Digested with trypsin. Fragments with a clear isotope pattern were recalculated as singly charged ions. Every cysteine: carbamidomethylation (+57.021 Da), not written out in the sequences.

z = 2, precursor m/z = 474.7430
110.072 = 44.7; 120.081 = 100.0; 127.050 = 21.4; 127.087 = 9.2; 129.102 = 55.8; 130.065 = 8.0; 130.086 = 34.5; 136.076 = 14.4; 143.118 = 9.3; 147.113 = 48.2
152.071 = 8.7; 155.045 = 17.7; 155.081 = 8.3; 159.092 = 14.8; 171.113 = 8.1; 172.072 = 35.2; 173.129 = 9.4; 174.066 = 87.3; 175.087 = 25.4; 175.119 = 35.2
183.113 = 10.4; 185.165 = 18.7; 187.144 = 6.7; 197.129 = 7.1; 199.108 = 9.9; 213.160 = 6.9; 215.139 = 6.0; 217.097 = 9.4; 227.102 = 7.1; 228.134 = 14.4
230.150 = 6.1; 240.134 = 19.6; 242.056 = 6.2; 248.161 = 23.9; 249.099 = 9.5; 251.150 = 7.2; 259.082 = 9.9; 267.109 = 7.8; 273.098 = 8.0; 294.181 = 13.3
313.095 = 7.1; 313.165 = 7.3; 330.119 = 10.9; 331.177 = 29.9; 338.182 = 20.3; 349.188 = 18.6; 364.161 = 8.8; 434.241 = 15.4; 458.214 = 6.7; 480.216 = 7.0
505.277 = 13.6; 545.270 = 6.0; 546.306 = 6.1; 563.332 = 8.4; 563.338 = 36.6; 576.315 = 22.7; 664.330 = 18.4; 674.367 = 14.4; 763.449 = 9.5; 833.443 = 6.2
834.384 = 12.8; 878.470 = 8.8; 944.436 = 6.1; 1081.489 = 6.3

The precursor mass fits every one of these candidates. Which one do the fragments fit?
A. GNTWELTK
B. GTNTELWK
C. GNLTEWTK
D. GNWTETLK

C, sequence GNLTEWTK. Matching b and y ions: 3 for A, 1 for B, 5 for C and 2 for D.

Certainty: 98%
Fragment assignments: y1-H2O = 129.102, y1-NH3 = 130.086, y1 = 147.113, b2-NH3 = 155.045, imm(W) = 159.092, b2 = 172.072, y2-H2O = 230.150, y2 = 248.161, y3 = 434.241, y4-H2O = 545.270, y5 = 664.330